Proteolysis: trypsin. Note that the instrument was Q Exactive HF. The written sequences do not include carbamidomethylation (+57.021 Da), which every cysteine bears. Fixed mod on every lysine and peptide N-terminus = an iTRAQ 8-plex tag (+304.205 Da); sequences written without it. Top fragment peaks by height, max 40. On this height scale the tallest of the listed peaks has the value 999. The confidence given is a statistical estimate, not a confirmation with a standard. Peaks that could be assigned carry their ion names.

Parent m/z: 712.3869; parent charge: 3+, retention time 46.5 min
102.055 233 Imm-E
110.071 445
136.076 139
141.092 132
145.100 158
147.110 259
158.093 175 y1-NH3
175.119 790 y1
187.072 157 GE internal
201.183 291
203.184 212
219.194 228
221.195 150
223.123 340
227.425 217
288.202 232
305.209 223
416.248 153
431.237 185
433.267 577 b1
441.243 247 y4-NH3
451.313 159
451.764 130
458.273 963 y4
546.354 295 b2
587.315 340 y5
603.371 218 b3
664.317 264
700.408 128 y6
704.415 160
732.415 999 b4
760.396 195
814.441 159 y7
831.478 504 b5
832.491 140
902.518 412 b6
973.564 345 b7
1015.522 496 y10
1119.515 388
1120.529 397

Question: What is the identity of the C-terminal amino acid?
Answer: Arginine, R.

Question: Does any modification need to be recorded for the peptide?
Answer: No, nothing to report.

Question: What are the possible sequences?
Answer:
* QLGEVAAFGGSNIEPSVR | firm, 99%

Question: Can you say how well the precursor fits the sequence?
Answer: Compared with the calculated m/z (712.3848), the error amounts to +3.0 ppm.

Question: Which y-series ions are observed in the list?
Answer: y1, y4, y5, y6, y7 and y10.